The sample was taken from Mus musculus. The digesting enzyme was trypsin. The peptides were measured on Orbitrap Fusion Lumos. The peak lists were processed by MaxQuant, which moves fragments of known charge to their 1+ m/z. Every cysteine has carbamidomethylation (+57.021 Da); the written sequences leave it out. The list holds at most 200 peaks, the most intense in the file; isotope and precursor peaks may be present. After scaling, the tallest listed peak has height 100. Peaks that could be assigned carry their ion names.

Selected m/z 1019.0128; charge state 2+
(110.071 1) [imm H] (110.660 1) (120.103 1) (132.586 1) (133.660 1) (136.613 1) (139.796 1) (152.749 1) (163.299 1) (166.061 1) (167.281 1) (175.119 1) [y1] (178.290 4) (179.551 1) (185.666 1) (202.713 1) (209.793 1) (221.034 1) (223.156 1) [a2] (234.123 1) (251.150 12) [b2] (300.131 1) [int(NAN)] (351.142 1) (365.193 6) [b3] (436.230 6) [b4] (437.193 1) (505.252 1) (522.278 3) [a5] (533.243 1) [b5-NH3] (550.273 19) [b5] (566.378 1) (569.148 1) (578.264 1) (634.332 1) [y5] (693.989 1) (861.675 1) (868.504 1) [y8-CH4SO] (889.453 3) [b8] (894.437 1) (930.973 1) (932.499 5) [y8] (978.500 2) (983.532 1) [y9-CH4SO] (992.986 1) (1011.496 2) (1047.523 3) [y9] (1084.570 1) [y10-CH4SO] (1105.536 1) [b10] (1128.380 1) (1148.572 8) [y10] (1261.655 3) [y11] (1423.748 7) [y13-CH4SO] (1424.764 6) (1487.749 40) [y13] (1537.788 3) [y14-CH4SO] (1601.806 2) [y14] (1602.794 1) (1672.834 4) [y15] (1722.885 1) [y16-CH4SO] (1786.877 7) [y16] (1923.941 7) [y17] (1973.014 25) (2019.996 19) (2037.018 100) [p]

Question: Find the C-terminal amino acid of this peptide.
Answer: The residue is arginine (R).

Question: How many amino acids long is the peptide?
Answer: Length: 18 residues.

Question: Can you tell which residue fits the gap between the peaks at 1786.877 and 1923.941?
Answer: They sit 137.064 apart, and that matches histidine (H) (residue mass 137.059).

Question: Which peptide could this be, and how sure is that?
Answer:
* IHNANPELTDGQIQAM(+15.99)LR | 99%

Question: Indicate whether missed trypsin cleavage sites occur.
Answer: Zero missed sites.

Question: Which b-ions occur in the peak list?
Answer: b2, b3, b4, b5, b8 and b10.